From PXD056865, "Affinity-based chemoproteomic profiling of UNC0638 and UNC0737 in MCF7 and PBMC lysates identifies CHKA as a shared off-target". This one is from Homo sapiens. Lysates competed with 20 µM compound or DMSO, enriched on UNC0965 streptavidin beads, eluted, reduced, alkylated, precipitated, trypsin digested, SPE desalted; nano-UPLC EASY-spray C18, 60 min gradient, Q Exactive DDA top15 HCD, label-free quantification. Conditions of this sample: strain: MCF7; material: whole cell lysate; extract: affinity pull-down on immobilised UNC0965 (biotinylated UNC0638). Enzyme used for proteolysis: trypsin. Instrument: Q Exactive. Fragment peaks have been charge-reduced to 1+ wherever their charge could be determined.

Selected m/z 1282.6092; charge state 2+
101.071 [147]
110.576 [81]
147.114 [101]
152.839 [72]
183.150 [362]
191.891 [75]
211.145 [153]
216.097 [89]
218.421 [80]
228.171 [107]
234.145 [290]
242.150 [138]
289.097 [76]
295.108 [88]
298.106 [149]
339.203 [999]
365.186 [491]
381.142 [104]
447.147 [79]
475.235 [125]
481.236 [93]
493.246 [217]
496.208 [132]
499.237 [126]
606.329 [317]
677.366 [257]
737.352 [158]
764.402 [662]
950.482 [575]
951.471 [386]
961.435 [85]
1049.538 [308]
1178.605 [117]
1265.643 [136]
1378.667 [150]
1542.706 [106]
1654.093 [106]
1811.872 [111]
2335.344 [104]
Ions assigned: {"101.071": "imm. Q", "147.114": "y1", "183.150": "internal PL-CO", "211.145": "internal PL", "216.097": "internal SQ", "234.145": "y2", "242.150": "internal LQ", "289.097": "internal QC(cam)", "298.106": "b3-H2O", "339.203": "internal PLQ", "365.186": "y3", "475.235": "y4-H2O", "493.246": "y4", "496.208": "b5-H2O", "499.237": "internal PLQC(cam)", "606.329": "y5", "677.366": "y6", "737.352": "b7-H2O", "764.402": "y7", "950.482": "y8", "1049.538": "y9", "1378.667": "y12"}
Peptide call: EGETPLQC(cam)ASLNSQVWSALQMSK, 90%
Modified residues: carbamidomethylation on C8; Precursor error: -0.3 ppm; Intensity explained: 76%; Bond coverage: 10 of 22; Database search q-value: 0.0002; Species: Homo sapiens; Observed mass: 2563.204 Da